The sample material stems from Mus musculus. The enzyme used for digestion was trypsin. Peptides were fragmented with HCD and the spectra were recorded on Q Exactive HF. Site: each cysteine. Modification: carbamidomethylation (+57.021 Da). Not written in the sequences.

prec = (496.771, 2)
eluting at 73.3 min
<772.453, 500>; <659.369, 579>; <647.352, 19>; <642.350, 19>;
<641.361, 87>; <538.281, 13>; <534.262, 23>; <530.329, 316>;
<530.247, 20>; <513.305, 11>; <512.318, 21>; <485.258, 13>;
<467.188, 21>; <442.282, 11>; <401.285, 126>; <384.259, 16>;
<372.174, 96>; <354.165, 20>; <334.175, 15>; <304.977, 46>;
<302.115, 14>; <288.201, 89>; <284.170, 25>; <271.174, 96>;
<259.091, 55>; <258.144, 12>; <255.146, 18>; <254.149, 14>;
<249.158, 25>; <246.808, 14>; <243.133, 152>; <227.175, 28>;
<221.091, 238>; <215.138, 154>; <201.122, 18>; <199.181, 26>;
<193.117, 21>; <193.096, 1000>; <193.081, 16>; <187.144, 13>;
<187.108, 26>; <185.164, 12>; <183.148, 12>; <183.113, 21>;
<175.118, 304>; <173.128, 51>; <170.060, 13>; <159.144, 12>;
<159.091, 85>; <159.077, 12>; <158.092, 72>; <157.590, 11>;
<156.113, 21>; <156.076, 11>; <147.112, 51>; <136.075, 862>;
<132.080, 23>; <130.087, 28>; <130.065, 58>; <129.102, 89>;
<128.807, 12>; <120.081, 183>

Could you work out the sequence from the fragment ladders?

The precursor appears at m/z 496.771 with charge 2+; its neutral mass is 991.527 Da.

y series | from C-terminus | start H2O + H+ (19.018):
y1 175.118: +156.100 = R
y2 288.201: +113.083 = L/I
y3 401.285: +113.084 = L/I
y4 530.329: +129.044 = E
y5 659.369: +129.040 = E
y6 772.453: +113.084 = L/I
Interval from the last y ion to the full peptide (MH+): 220.08 = a gap that may be G + Y (this step gives no order)

b-ion ladder, read starting at the N-terminus, from a single proton (1.007):
b2 221.091: +220.084 = a gap that may be G + Y (this step gives no order)
b3 334.175: +113.084 = L/I

Sequence with mass gaps: [220.084]LEELLR. I and L are not distinguished.

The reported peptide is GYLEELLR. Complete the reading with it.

The gap of 220.084 is GY, calculated 220.085.
The peptide's calculated mass is 991.534 Da.

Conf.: secure
Ions assigned: 193.096: a2; 136.075: imm(Y); 659.369: y5; 772.453: y6; 530.329: y4; 175.118: y1; 221.091: b2; 215.138: int. LE-CO; 243.133: int. LE; 401.285: y3; 271.174: y2-NH3; 372.174: int. LEE; 288.201: y2; 641.361: y5-H2O; 158.092: y1-NH3; 259.091: int. EE; 227.175: int. LL; 199.181: int. LL-CO; 512.318: y4-H2O; 354.165: int. LEE-H2O; 384.259: y3-NH3; 334.175: b3; 485.258: int. LEEL; 513.305: y4-NH3